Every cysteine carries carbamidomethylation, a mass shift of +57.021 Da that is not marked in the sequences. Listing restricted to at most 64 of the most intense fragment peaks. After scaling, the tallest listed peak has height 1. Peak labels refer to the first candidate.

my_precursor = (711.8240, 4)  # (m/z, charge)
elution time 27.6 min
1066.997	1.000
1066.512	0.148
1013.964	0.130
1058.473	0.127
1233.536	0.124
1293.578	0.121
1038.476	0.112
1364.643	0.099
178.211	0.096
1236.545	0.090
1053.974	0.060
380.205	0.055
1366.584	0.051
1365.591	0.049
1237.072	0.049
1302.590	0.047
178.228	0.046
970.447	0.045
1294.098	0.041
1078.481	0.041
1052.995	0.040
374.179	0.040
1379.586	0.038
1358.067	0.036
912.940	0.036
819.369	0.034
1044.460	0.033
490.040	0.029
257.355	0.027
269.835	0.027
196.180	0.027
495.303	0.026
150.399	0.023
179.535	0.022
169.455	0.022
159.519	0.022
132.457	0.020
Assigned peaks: 374.179 is z3; 380.205 is c4; 819.369 is c7; 912.940 is c16^2; 970.447 is c17^2; 1013.964 is c18^2; 1078.481 is c19^2; 1233.536 is z21^2; 1236.545 is c22^2; 1293.578 is c23^2
Candidate: APGHYEFTQVHNLPESDSESTQNEK
ID confidence: fairly high
Other contenders: none found
Chemical formula: C121H178N34O46
Cleavages seen: 8 of 24
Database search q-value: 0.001
Measured neutral mass: 2843.267 Da
Order not fixed by the main ion series: A1-H4, Y5-F7, T8-S16, S20-Q22, E24-K25

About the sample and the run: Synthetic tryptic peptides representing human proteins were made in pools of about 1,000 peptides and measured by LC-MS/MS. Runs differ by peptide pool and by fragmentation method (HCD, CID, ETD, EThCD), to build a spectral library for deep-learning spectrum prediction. Sample details: run type: standard; material: synthetic tryptic peptide pool. Spectra from Orbitrap Fusion ETD, fragmentation method ETD. No biological sample was used; the peptides were synthesised.